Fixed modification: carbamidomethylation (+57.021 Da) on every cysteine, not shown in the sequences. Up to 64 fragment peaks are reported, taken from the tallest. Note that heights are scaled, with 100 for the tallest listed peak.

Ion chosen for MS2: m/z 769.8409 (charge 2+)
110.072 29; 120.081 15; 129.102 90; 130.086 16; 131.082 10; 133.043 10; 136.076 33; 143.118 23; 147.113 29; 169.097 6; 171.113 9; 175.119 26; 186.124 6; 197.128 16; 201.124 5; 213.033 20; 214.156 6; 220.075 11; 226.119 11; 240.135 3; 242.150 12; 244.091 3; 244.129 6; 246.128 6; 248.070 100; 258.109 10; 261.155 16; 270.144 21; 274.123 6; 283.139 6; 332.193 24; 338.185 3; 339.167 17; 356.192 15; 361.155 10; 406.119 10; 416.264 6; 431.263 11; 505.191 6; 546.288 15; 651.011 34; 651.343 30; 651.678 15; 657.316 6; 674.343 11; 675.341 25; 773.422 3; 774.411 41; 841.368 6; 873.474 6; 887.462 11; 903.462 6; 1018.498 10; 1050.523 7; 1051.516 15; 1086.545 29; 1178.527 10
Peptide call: SCICMNVQDVANK
Assignment confidence: 0.99
Formula: C60H103N19O22S3
Theoretical neutral mass: 1537.6687 Da
Error: -1.0 ppm
Matched intensity: 43%
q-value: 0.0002
Fragment assignments: {"b2": 248.07, "y1-H2O": 129.10, "y1": 147.11, "y3": 332.19, "y1-NH3": 130.09, "y2": 261.16, "y5": 546.29, "a2": 220.08, "y4": 431.26, "y6": 674.34, "y8": 887.46, "y9": 1018.50, "y10": 1178.53, "CMN internal": 406.12, "b3": 361.16, "immonium C(cam)": 133.04, "y2-NH3": 244.13, "CMNV internal": 505.19, "y6-NH3": 657.32, "y7": 773.42}

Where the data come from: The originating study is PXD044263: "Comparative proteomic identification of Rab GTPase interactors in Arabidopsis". The sample analysed here came from Arabidopsis thaliana. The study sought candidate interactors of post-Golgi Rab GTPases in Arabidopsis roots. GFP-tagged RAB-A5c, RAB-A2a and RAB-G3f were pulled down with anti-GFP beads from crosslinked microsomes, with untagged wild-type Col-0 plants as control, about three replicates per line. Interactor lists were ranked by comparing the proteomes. Recorded for this sample: strain: Col-0; material: roots; treatment: naphthyl acetic acid; dose: 5 µM; time: 3 days after treatment (17 days growth); medium: 0.3x Murashige and Skoog, 1% sucrose, liquid; extract: anti-GFP co-immunoprecipitation of crosslinked microsomes. Digested with trypsin. Acquired on Q Exactive.